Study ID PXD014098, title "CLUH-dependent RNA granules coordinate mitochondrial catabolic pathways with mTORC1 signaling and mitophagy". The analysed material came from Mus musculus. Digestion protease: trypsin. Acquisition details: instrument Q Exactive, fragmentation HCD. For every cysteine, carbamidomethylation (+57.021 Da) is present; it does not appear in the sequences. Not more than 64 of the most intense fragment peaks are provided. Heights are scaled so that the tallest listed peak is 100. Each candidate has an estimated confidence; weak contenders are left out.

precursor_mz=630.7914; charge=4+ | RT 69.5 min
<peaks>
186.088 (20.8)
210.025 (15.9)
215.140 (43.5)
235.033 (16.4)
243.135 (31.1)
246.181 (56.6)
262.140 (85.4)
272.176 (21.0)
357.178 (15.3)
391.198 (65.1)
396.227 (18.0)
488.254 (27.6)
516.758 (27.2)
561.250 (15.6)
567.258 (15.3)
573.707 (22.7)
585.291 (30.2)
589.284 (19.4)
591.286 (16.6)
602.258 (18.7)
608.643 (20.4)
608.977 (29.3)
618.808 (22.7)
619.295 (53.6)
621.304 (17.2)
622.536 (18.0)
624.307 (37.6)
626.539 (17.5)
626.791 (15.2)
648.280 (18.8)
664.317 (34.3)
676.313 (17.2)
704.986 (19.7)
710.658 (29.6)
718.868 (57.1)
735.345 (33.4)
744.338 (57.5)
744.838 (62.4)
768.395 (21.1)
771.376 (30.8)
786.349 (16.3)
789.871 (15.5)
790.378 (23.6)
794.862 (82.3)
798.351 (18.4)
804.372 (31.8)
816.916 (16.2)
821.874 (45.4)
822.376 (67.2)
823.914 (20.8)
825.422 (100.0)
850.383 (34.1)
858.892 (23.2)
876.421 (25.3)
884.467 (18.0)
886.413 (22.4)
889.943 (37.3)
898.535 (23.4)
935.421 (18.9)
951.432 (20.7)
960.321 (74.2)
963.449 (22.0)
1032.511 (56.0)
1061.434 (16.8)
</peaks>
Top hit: KFDPMGQQTCSAHPARFSPDDK - 0.99
Modifications: only the fixed ones
Precursor error: +1.7 ppm
Species: Mus musculus
Stretches of unproven order: K1-D3, S11-A12, P14-F17, S18-D20, D21-K22
Interpreted peaks: 262.140 y2+ | 391.198 b3+ | 488.254 b4+ | 516.758 y9++ | 561.250 y5+ | 585.291 y10++ | 619.295 b5+ | 626.539 parent-NH3++++ | 626.791 parent-NH3++++ M+1 | 664.317 y12++ | 676.313 b6+ | 710.658 y19+++ | 744.338 y13++ | 744.838 y13++ M+1 | 794.862 y14++ | 804.372 b7+ | 850.383 y15-NH3++ | 858.892 y15++ | 951.432 y17++ | 1032.511 y9+